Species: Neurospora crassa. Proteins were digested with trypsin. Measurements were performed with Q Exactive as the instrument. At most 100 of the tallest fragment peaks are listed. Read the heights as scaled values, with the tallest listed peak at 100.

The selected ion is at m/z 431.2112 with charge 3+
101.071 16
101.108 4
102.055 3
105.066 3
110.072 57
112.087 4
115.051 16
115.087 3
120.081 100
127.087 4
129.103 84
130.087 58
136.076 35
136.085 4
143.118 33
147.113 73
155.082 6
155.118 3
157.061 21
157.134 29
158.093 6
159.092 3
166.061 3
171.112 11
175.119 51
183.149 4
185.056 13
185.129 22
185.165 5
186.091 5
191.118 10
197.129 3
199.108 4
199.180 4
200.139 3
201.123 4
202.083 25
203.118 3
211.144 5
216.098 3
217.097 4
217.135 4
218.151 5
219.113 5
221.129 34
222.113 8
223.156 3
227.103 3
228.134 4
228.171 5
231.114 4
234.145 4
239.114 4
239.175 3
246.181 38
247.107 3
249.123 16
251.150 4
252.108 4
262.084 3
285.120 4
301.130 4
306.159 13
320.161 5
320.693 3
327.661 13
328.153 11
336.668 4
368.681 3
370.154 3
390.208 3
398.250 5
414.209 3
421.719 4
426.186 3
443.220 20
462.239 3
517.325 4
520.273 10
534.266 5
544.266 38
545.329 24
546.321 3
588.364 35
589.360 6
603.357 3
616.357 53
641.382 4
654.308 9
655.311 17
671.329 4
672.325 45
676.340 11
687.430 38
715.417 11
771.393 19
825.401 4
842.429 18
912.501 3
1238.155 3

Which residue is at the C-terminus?
Arginine, R.

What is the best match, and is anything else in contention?
SNTFAVQTHMR, confident, 99%

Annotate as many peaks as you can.
101.071 = Imm-Q, 110.072 = Imm-H, 112.087 = Imm-R-NH3, 120.081 = Imm-F, 158.093 = y1-NH3, 175.119 = y1, 185.056 = b2-NH3, 202.083 = b2, 222.113 = y3++, 285.120 = b3-H2O, 306.159 = y2, 320.161 = int. TFA, 327.661 = y5-H2O++, 328.153 = y5-NH3++, 336.668 = y5++, 370.154 = int. THM, 421.719 = y7++, 443.220 = y3, 544.266 = y4, 654.308 = y5-H2O, 672.325 = y5, 771.393 = y6, 825.401 = y7-NH3, 842.429 = y7